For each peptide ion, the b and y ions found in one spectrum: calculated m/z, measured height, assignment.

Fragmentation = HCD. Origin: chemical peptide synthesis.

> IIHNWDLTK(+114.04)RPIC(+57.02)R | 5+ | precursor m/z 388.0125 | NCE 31
```text
  168.08[2] <y2^2>
  175.12[20] <y1>
  182.62[2] <b3^2>
  227.18[3] <b2>
  332.68[2] <b5^2>
  335.15[12] <y2>
  351.20[23] <y5^2>
  364.23[13] <b3>
  386.56[2] <y8^3>
  390.20[10] <b6^2>
  448.23[5] <y3>
  472.27[44] <y6^2>
  478.28[7] <b4>
  522.79[100] <y7^2>
  545.29[36] <y4>
  570.63[15] <y12^3>
  579.33[50] <y8^2>
  608.32[35] <y13^3>
  636.85[23] <y9^2>
  664.36[5] <b5>
  701.39[14] <y5>
  729.89[36] <y10^2>
  779.38[12] <b6>
  786.91[8] <y11^2>
```

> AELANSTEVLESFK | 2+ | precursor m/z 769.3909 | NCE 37
```text
  147.11[13] <y1>
  201.09[100] <b2>
  294.18[12] <y2>
  314.17[33] <b3>
  381.21[30] <y3>
  385.21[4] <b4>
  510.26[23] <y4>
  586.28[1] <b6>
  623.34[28] <y5>
  722.41[17] <y6>
  851.45[12] <y7>
  952.50[11] <y8>
  1039.53[11] <y9>
  1153.57[12] <y10>
  1224.61[10] <y11>
  1337.69[2] <y12>
```

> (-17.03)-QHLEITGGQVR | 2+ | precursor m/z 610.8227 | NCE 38
```text
  175.12[9] <y1>
  249.10[100] <b2>
  274.19[2] <y2>
  362.18[35] <b3>
  459.27[2] <y4>
  491.22[26] <b4>
  516.29[16] <y5>
  604.31[1] <b5>
  617.34[43] <y6>
  730.42[28] <y7>
  859.46[32] <y8>
  972.55[18] <y9>
```

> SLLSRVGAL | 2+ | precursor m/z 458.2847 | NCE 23
```text
  132.10[10] <y1>
  201.12[50] <b2>
  203.14[3] <y2>
  260.16[2] <y3>
  314.21[7] <b3>
  358.23[16] <y7^2>
  359.23[3] <y4>
  392.74[2] <b8^2>
  401.24[1] <b4>
  414.77[3] <y8^2>
  515.33[4] <y5>
  602.36[44] <y6>
  656.41[4] <b6>
  713.43[3] <b7>
  715.45[100] <y7>
  784.47[8] <b8>
```

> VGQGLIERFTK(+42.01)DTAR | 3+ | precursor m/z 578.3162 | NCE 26
```text
  157.10[6] <b2>
  285.16[6] <b3>
  342.18[2] <b4>
  347.20[5] <y3>
  455.26[2] <b5>
  462.23[3] <y4>
  518.78[6] <y8^2>
  583.30[21] <y9^2>
  632.34[3] <y5>
  639.84[42] <y10^2>
  696.39[18] <y11^2>
  724.90[100] <y12^2>
  733.38[2] <y6>
  788.93[26] <y13^2>
  817.44[96] <y14^2>
```

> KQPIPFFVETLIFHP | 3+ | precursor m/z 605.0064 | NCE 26
```text
  116.07[30] <y1>
  253.13[22] <y2>
  282.68[17] <b5^2>
  356.21[6] <b6^2>
  364.21[8] <y6^2>
  400.20[34] <y3>
  429.75[34] <b7^2>
  467.30[43] <b4>
  478.27[13] <y8^2>
  479.28[21] <b8^2>
  513.28[72] <y4>
  543.80[15] <b9^2>
  594.33[16] <b10^2>
  626.37[41] <y5>
  673.86[8] <y11^2>
  711.42[97] <b6>
  727.41[60] <y6>
  849.47[12] <b14^2>
  856.46[80] <y7>
  858.49[100] <b7>
  955.52[32] <y8>
  957.56[31] <b8>
  1086.60[11] <b9>
```

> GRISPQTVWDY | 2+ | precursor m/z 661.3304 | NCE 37
```text
  182.08[50] <y1>
  214.13[15] <b2>
  256.15[6] <b5^2>
  297.11[38] <y2>
  320.18[12] <b6^2>
  327.21[7] <b3>
  370.71[14] <b7^2>
  414.25[46] <b4>
  420.24[2] <b8^2>
  483.19[7] <y3>
  511.30[3] <b5>
  513.28[24] <b9^2>
  570.79[3] <b10^2>
  639.36[54] <b6>
  740.40[100] <b7>
  839.47[96] <b8>
  1025.55[13] <b9>
  1140.58[27] <b10>
```

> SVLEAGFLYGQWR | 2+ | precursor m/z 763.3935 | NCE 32
```text
  175.12[13] <y1>
  187.11[49] <b2>
  300.19[23] <b3>
  361.20[9] <y2>
  429.23[10] <b4>
  489.26[6] <y3>
  546.28[39] <y4>
  557.29[3] <b6>
  704.36[3] <b7>
  709.34[60] <y5>
  822.43[48] <y6>
  969.49[30] <y7>
  1026.52[100] <y8>
  1097.55[93] <y9>
  1226.60[49] <y10>
  1339.68[21] <y11>
```

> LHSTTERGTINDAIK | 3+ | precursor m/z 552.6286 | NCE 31
```text
  147.11[27] <y1>
  251.15[60] <b2>
  260.20[9] <y2>
  331.23[11] <y3>
  338.18[4] <b3>
  492.25[2] <b9^2>
  494.28[2] <y9^2>
  540.28[1] <b5>
  548.79[2] <b10^2>
  560.30[1] <y5>
  609.33[3] <y11^2>
  659.85[11] <y12^2>
  663.33[16] <b12^2>
  698.84[15] <b13^2>
  703.37[100] <y13^2>
  755.39[1] <b14^2>
  771.90[7] <y14^2>
  831.46[2] <y8>
```

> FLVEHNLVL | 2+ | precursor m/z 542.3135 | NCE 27
```text
  132.10[25] <y1>
  231.17[15] <y2>
  261.16[23] <b2>
  360.23[2] <b3>
  370.69[15] <b6^2>
  427.23[19] <b7^2>
  476.77[1] <b8^2>
  595.36[3] <y5>
  626.33[5] <b5>
  724.40[4] <y6>
  740.37[35] <b6>
  823.47[21] <y7>
  853.46[100] <b7>
  936.55[5] <y8>
  952.53[29] <b8>
```